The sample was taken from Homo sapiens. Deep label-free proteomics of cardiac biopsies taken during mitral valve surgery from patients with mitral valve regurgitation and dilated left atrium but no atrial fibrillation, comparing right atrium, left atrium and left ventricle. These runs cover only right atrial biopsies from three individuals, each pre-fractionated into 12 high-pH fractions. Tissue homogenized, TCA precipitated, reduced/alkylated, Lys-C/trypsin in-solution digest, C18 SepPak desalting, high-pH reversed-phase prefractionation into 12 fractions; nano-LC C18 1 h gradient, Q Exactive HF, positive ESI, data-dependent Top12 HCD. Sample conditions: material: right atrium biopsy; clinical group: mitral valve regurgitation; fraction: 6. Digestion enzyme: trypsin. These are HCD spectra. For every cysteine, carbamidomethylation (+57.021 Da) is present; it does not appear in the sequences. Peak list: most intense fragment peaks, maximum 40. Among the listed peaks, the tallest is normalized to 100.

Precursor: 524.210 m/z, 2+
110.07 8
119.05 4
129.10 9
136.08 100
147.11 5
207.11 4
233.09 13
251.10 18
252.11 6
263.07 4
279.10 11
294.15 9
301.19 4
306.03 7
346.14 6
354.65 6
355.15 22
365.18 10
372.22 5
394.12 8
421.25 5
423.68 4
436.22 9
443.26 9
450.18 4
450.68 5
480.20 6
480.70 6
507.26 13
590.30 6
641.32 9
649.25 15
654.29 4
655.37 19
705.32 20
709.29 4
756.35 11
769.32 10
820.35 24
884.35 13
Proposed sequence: YDDM[Oxidation]AAAM[Oxidation]K 0.99
Elemental formula: C42H66N10O17S2
Share of listed intensity explained: 64%
Bonds covered: 8 of 8
Residues whose order the peaks leave open: none
Ion assignments:
110.07 8 unassigned
119.05 4 unassigned
129.10 9 y1-18
136.08 100 Y immonium
147.11 5 y1
207.11 4 unassigned
233.09 13 unassigned
251.10 18 a2
252.11 6 unassigned
263.07 4 int(DM[Oxidation])
279.10 11 b2
294.15 9 y2
301.19 4 y3-64
306.03 7 unassigned
346.14 6 unassigned
354.65 6 unassigned
355.15 22 unassigned
365.18 10 y3
372.22 5 y4-64
394.12 8 b3
421.25 5 unassigned
423.68 4 unassigned
436.22 9 y4
443.26 9 y5-64
450.18 4 unassigned
450.68 5 unassigned
480.20 6 unassigned
480.70 6 unassigned
507.26 13 y5
590.30 6 y6-64
641.32 9 unassigned
649.25 15 unassigned
654.29 4 y6
655.37 19 unassigned
705.32 20 y7-64
709.29 4 unassigned
756.35 11 unassigned
769.32 10 y7
820.35 24 y8-64
884.35 13 y8